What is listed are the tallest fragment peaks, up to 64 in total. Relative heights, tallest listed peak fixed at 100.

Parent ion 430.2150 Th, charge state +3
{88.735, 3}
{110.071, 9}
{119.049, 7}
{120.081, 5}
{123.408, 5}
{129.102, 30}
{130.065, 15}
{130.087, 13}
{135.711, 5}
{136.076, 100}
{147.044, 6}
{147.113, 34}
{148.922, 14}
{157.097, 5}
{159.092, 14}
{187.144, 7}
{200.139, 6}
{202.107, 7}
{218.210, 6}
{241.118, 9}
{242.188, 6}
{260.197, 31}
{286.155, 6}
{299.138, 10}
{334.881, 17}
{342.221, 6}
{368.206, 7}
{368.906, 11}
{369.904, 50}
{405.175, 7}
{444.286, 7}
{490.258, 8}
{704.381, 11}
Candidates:
- QAAQNEC[+57.0215]QVLK, about even, 60%
- something unlisted, about even, 40%
Measured neutral mass: 1287.623 Da
Peak annotations: 129.102 is y1-H2O, 130.087 is y1-NH3, 147.113 is y1, 242.188 is y2-H2O, 260.197 is y2

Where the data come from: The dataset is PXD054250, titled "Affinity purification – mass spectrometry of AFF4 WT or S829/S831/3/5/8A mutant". Origin (species): Homo sapiens. Recorded for this sample: strain: HEK293T; material: cells; treatment: insulin; dose: 100 nM; time: 30 min; extract: anti-FLAG immunoprecipitation. Cleavage enzyme: trypsin. Acquisition was done on Orbitrap Fusion Lumos. Note that fragments of known charge are reported as if singly charged.